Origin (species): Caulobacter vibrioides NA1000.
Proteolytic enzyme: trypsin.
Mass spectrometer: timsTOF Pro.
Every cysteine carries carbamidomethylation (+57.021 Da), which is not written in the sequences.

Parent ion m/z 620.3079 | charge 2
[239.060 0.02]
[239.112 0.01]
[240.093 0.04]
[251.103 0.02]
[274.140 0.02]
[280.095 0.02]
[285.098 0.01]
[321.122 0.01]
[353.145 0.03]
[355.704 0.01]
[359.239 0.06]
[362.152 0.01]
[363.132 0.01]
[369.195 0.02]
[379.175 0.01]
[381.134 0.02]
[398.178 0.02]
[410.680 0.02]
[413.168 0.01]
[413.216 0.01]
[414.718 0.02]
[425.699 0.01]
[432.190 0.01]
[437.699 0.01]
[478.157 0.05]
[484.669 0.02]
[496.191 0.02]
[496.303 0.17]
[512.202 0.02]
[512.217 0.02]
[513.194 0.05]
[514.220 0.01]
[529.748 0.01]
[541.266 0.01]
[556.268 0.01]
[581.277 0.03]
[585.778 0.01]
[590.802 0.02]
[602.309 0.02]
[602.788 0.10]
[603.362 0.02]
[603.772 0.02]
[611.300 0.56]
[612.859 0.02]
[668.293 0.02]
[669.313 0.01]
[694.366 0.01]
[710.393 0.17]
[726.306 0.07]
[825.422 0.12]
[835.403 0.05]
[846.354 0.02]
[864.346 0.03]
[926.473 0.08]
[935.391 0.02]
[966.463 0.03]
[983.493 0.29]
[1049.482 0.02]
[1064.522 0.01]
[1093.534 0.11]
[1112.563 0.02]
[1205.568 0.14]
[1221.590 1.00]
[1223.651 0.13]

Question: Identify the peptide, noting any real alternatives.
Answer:
  QQGTDVDHAIR	99%

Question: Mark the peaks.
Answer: [(239.112, "b2-H2O"), (240.093, "b2-NH3"), (355.704, "y6++"), (359.239, "y3"), (413.216, "y7++"), (432.190, "b8-H2O++"), (496.303, "y4"), (512.217, "b5-H2O"), (513.194, "b5-NH3"), (556.268, "y10++"), (611.300, "prec-H2O++"), (710.393, "y6"), (726.306, "b7-H2O"), (825.422, "y7"), (864.346, "b8-NH3"), (926.473, "y8"), (935.391, "b9-NH3"), (966.463, "y9-NH3"), (983.493, "y9"), (1093.534, "y10-H2O")]

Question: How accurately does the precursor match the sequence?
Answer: m/z calculated: 620.3075. Resulting error: +0.7 ppm.